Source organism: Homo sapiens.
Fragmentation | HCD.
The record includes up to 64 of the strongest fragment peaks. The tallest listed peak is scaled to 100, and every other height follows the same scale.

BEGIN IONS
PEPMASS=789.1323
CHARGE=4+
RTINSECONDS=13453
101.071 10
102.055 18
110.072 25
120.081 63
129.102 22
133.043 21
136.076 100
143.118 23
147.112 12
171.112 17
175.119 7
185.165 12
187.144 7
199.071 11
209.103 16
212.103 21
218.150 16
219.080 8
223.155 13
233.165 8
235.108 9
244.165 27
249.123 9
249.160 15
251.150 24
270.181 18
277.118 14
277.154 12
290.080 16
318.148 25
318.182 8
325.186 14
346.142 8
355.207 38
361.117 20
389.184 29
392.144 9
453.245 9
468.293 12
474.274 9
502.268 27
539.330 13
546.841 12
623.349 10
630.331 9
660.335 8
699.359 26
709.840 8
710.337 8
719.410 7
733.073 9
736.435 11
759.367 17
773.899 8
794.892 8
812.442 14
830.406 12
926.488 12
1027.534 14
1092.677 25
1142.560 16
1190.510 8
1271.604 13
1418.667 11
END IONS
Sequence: AVM[Oxidation]ALQEAC[Carbamidomethyl]EAYLVGLFEDTNLC[Carbamidomethyl]AIHAK (prob. 99%)
Modified residues: oxidation on M3, carbamidomethylation on C9 and carbamidomethylation on C23 | Theoretical neutral mass: 3152.4981 Da | Precursor mass error: +0.6 ppm | Explained intensity: 81% | Bond coverage: 21 of 27 | Organism: Homo sapiens | Observed mass: 3152.500 Da | Order not fixed by the main ion series: A1-V2, C9-A11, Y12-V14, G15-L16
Labelled peaks: 101.071 Q immonium; 102.055 E immonium; 110.072 H immonium; 120.081 F immonium; 129.102 y1-H2O; 133.043 C(cam) immonium; 136.076 Y immonium; 143.118 a2; 147.112 y1; 171.112 b2; 209.103 HA internal; 218.150 y2; 219.080 M[Oxidation]A internal; 223.155 IH-CO internal; 235.108 AY internal; 249.123 FE-CO internal; 249.160 YL-CO internal; 251.150 IH internal; 270.181 LVG internal; 277.118 FE internal; 277.154 YL internal; 290.080 C[Carbamidomethyl]E internal; 318.148 b3; 318.182 GLF internal; 325.186 b4-CH4SO; 355.207 y3; 361.117 EAC[Carbamidomethyl] internal; 389.184 b4; 392.144 FED internal; 468.293 y4; 474.274 a5; 502.268 b5; 539.330 y5; 630.331 b6; 699.359 y6; 709.840 y12^2; 710.337 y12^2 iso1; 759.367 b7; 794.892 y14^2; 812.442 y7; 830.406 b8; 926.488 y8; 1027.534 y9; 1142.560 y10; 1190.510 b11; 1271.604 y11; 1418.667 y12